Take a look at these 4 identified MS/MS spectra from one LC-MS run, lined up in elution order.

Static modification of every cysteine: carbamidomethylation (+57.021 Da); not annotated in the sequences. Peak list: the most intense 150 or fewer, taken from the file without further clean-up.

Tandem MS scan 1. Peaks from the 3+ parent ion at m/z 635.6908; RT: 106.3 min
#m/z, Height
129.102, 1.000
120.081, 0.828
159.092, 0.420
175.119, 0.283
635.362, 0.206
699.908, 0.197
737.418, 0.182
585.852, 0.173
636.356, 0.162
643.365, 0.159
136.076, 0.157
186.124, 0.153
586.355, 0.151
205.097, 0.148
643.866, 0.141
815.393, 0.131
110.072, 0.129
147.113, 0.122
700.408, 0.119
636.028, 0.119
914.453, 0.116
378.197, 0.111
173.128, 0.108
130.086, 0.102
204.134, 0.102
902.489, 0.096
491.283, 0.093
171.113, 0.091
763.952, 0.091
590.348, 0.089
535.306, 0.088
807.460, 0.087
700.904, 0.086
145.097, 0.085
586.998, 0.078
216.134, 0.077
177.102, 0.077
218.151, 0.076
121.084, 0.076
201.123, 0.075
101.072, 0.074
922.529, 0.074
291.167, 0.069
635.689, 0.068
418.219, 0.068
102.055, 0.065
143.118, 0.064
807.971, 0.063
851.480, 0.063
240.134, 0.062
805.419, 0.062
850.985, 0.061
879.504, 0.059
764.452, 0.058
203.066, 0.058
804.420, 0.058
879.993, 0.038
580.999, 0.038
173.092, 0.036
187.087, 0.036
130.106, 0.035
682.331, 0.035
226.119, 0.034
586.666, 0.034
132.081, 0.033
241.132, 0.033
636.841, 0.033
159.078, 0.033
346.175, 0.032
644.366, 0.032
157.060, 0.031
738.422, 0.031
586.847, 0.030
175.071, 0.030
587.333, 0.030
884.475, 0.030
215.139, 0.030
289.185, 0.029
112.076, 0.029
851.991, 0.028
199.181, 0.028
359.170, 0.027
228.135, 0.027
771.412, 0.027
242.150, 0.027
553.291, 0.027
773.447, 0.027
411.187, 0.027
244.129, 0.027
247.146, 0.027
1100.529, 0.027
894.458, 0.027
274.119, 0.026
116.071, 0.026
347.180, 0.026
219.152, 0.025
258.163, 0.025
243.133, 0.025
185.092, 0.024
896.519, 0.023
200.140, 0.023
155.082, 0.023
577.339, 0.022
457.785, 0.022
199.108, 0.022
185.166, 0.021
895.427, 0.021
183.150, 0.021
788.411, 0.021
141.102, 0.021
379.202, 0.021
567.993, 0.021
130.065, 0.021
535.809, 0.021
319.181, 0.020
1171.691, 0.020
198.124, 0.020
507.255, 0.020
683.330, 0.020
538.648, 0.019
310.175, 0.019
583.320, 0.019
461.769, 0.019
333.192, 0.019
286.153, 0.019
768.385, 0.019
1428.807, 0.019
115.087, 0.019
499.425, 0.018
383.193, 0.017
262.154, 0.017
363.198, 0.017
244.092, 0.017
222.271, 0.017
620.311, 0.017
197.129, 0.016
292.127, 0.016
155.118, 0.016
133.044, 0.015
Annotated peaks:
m/z 175.119: y1 +R
m/z 585.852: y9^2
m/z 643.365: y10^2 +D
m/z 699.908: y11^2 +I
m/z 763.952: y12^2 +K
m/z 807.460: y13^2 +S
m/z 538.648: y13^3
m/z 850.985: y14^2 +S
m/z 879.504: y15^2 +G
m/z 586.666: y15^3
m/z 205.097: b2 +FG
m/z 292.127: b3 +S
m/z 507.255: b5 +SK
m/z 553.291: b10^2
m/z 286.153: y2-H2O
m/z 577.339: y9-NH3^2
m/z 187.087: b2-H2O
m/z 274.119: b3-H2O
m/z 177.102: a2
m/z 635.689: precursor^3
m/z 102.055: immonium E
m/z 120.081: immonium F
m/z 121.084: immonium F isotope
m/z 586.355: y9^2 isotope
m/z 636.028: precursor^3 isotope
m/z 643.866: y10^2 isotope
m/z 644.366: y10^2 2nd isotope
m/z 700.408: y11^2 isotope
m/z 700.904: y11^2 2nd isotope
m/z 764.452: y12^2 isotope
m/z 851.480: y14^2 isotope
Suggested sequence: FGSSKIDKELINRIER
ID confidence: 0.99
Modified residues: none
Calculated mass: 1904.0480 Da
From protein: Tryptophan--tRNA ligase, cytoplasmic (WARS1, P23381)
Likely co-fragmented peptide: SDFGKFVLSSGK, 2+, precursor 636.33. Ions: y1 147.113, b2 203.066, y2 204.134, y3 291.167, y4 378.197, y5 491.283, y6 590.348, y7 737.418, y9 922.529

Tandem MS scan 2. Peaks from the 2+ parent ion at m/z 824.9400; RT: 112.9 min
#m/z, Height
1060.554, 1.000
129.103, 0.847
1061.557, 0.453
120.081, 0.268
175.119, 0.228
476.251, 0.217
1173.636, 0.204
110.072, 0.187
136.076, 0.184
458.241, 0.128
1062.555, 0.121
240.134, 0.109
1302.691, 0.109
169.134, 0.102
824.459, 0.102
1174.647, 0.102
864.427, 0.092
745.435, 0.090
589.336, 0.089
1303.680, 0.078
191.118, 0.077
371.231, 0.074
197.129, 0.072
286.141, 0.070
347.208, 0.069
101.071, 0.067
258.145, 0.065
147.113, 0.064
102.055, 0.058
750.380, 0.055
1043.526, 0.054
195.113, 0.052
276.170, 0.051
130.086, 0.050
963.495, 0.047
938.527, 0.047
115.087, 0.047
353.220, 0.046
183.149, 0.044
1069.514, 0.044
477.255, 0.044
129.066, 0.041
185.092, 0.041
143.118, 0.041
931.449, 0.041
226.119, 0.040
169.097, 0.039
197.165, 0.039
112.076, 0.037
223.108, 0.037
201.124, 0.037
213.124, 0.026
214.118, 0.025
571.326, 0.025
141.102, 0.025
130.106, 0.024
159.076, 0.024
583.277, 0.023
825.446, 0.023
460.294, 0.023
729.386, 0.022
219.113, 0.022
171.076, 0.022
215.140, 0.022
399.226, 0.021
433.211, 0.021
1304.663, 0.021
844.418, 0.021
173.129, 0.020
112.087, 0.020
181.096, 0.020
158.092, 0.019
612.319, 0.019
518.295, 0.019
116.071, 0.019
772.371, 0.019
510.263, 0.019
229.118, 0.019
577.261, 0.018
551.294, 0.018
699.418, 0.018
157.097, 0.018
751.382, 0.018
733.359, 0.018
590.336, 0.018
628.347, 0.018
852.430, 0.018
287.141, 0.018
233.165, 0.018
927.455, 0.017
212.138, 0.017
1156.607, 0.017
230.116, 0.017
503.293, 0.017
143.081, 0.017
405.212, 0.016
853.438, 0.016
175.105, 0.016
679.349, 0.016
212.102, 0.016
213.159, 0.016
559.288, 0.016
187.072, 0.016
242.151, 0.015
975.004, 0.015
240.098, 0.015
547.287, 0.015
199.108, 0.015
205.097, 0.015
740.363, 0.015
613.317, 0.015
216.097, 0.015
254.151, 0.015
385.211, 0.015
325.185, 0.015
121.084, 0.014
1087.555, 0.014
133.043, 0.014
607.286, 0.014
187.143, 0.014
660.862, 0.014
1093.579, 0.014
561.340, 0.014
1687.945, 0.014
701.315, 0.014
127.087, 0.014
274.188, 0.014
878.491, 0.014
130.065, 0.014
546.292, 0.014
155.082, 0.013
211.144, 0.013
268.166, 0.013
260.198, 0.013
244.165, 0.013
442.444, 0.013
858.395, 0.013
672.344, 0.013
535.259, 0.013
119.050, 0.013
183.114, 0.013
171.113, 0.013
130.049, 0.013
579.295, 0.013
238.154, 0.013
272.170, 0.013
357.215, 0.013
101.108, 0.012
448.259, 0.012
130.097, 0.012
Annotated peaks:
m/z 175.119: y1 +R
m/z 274.188: y2 +V
m/z 551.294: y4 +NY
m/z 679.349: y5 +Q
m/z 750.380: y6 +A
m/z 864.427: y7 +N
m/z 963.495: y8 +V
m/z 1060.554: y9 +P
m/z 1173.636: y10 +L
m/z 1302.691: y11 +E
m/z 219.113: b2 +AF
m/z 347.208: b3 +K
m/z 476.251: b4 +E
m/z 589.336: b5 +L
m/z 158.092: y1-NH3
m/z 733.359: y6-NH3
m/z 1043.526: y9-NH3
m/z 1156.607: y10-NH3
m/z 458.241: b4-H2O
m/z 571.326: b5-H2O
m/z 191.118: a2
m/z 448.259: a4
m/z 561.340: a5
m/z 169.134: internal-PV-CO
m/z 183.149: internal-LP-CO
m/z 197.129: internal-PV
m/z 211.144: internal-LP
m/z 214.118: internal-VN
m/z 240.134: internal-KE-H2O
m/z 258.145: internal-KE
m/z 276.170: internal-FK
m/z 353.220: internal-KEL-H2O
m/z 371.231: internal-KEL
m/z 405.212: internal-FKE
m/z 518.295: internal-FKEL
m/z 101.071: immonium Q
m/z 101.108: immonium K
m/z 102.055: immonium E
m/z 112.087: immonium R-NH3
m/z 120.081: immonium F
m/z 136.076: immonium Y
m/z 121.084: immonium F isotope
m/z 477.255: b4 isotope
m/z 590.336: b5 isotope
m/z 751.382: y6 isotope
m/z 1061.557: y9 isotope
m/z 1062.555: y9 2nd isotope
m/z 1174.647: y10 isotope
Suggested sequence: AFKELPVNAQNYVR
ID confidence: 0.99
Modified residues: none
Calculated mass: 1647.8733 Da
From protein: Adenylosuccinate synthetase isozyme 2 (ADSS2, P30520)

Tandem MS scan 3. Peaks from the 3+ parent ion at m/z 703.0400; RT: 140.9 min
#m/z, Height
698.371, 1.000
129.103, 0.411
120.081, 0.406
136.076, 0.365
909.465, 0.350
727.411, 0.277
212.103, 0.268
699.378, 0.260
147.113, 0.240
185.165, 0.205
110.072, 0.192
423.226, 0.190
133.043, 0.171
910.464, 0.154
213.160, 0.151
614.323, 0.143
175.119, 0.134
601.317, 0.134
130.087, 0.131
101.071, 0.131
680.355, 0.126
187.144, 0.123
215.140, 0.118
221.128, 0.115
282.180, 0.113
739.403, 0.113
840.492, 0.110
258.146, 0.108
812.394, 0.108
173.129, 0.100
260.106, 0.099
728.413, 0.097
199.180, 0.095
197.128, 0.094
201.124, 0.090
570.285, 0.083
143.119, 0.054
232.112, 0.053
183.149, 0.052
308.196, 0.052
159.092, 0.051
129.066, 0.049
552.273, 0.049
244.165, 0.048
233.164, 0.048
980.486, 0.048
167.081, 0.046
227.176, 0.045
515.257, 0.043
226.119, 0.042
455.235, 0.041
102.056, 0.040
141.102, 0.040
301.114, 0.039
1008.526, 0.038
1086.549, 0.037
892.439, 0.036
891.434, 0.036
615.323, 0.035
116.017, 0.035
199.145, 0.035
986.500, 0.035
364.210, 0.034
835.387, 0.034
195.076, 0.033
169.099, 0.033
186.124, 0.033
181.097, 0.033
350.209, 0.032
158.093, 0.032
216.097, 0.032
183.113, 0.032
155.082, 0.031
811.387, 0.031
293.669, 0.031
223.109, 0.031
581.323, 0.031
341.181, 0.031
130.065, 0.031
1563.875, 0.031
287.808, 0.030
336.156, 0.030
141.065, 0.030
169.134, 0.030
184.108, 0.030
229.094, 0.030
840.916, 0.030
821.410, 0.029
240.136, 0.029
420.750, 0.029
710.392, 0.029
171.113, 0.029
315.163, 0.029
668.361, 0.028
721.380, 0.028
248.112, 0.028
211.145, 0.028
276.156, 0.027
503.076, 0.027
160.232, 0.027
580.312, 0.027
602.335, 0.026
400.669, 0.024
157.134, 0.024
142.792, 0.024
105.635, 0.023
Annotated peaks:
m/z 147.113: y1 +K
m/z 276.156: y2 +E
m/z 601.317: y5 +PID
m/z 698.371: y6 +P
m/z 909.465: y8 +PN
m/z 455.235: y8^2
m/z 1008.526: y9 +V
m/z 515.257: b5
m/z 614.323: b6 +V
m/z 727.411: b7 +L
m/z 364.210: b7^2
m/z 840.492: b8 +I
m/z 420.750: b8^2
m/z 129.103: y1-H2O
m/z 130.087: y1-NH3
m/z 258.146: y2-H2O
m/z 130.065: y2-NH3^2
m/z 680.355: y6-H2O
m/z 341.181: y6-NH3^2
m/z 892.439: y8-NH3
m/z 141.065: b2-H2O
m/z 710.392: b7-NH3
m/z 308.196: internal-PPI
m/z 423.226: internal-PPID
m/z 102.056: immonium E
m/z 133.043: immonium C(cam)
m/z 615.323: b6 isotope
m/z 699.378: y6 isotope
m/z 728.413: b7 isotope
m/z 910.464: y8 isotope
Suggested sequence: TGKNNVLIVCVPNPPIDEK
ID confidence: 0.90
Modified residues: only the fixed ones
Calculated mass: 2106.1143 Da
From protein: Nuclear pore complex protein Nup50 (NUP50, Q9UKX7)

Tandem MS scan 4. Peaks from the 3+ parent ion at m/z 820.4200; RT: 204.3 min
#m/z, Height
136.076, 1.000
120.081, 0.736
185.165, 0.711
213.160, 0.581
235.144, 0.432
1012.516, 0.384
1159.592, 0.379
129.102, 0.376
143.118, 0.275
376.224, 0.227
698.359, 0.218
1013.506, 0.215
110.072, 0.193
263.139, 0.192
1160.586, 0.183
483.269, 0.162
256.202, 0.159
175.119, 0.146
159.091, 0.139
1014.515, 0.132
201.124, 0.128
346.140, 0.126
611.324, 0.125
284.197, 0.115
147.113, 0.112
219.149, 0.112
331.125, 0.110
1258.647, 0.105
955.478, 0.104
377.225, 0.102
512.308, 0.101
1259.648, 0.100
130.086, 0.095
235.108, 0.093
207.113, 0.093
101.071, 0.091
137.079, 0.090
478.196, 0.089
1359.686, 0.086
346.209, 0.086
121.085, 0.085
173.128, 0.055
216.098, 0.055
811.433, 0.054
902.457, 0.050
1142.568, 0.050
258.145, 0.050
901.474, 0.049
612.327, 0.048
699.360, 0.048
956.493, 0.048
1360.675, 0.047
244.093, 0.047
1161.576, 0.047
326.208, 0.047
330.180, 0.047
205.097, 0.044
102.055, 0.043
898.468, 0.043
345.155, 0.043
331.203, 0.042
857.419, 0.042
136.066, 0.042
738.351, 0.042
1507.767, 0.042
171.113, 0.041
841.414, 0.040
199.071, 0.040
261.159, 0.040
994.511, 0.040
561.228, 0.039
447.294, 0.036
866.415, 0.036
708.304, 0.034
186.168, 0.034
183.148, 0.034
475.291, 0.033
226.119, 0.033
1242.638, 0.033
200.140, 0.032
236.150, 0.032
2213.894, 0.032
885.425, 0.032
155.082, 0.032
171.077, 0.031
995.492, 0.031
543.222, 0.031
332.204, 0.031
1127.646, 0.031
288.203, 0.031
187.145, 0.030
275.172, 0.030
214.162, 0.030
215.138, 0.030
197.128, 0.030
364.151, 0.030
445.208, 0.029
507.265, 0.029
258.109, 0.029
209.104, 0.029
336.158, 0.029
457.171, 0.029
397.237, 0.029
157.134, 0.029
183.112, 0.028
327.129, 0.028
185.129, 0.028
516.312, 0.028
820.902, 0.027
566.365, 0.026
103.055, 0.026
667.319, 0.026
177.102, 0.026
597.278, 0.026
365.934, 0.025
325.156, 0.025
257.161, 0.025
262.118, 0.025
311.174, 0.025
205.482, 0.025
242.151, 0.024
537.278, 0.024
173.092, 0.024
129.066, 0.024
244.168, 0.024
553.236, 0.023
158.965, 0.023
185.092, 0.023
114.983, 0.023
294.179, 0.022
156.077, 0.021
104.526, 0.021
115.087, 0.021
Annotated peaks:
m/z 147.113: y1 +K
m/z 275.172: y2 +Q
m/z 346.209: y3 +A
m/z 483.269: y4 +H
m/z 611.324: y6 +GA
m/z 698.359: y7 +S
m/z 811.433: y8 +L
m/z 898.468: y9 +S
m/z 955.478: y10 +G
m/z 1012.516: y11 +G
m/z 1159.592: y12 +F
m/z 1258.647: y13 +V
m/z 1359.686: y14 +T
m/z 213.160: b2 +LV
m/z 376.224: b3 +Y
m/z 475.291: b4 +V
m/z 129.102: y1-H2O
m/z 130.086: y1-NH3
m/z 257.161: y2-H2O
m/z 258.145: y2-NH3
m/z 537.278: y5-NH3
m/z 994.511: y11-H2O
m/z 995.492: y11-NH3
m/z 1142.568: y12-NH3
m/z 866.415: y17-H2O^2
m/z 185.165: a2
m/z 447.294: a4
m/z 129.066: internal-GA
m/z 173.128: internal-TV-CO
m/z 177.102: internal-FG-CO
m/z 183.112: internal-TV-H2O
m/z 201.124: internal-TV
m/z 205.097: internal-FG
m/z 207.113: internal-FS-CO
m/z 209.104: internal-AH
m/z 216.098: internal-SQ
m/z 235.108: internal-FS
m/z 235.144: internal-VY-CO
m/z 244.093: internal-QD
m/z 262.118: internal-FGG
m/z 263.139: internal-VY
m/z 331.125: internal-SQD
m/z 346.140: internal-DFT-H2O
m/z 364.151: internal-DFT
m/z 478.196: internal-FSQD
m/z 101.071: immonium Q
m/z 110.072: immonium H
m/z 120.081: immonium F
m/z 136.076: immonium Y
m/z 121.085: immonium F isotope
m/z 137.079: immonium Y isotope
m/z 186.168: a2 isotope
m/z 214.162: b2 isotope
m/z 236.150: internal-VY-CO isotope
m/z 377.225: b3 isotope
m/z 612.327: y6 isotope
m/z 699.360: y7 isotope
m/z 1160.586: y12 isotope
m/z 1259.648: y13 isotope
Suggested sequence: LVYVFSQDFTVFGGSLSGAHAQK via the M+1 peak
ID confidence: 0.90
Modified residues: none
Calculated mass: 2457.2329 Da
From protein: Propionyl-CoA carboxylase beta chain, mitochondrial (PCCB, P05166)

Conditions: Sampled organism(s): Homo sapiens. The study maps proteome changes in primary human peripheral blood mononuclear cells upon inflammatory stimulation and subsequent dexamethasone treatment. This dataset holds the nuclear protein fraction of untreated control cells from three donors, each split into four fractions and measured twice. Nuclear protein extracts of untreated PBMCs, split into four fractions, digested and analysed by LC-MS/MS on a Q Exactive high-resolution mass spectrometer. Experimental condition: material: peripheral blood mononuclear cells; treatment: untreated control; extract: nuclear proteins; method: Q Exactive LC-MS/MS. The digestion used trypsin. Fragment ions were generated by HCD.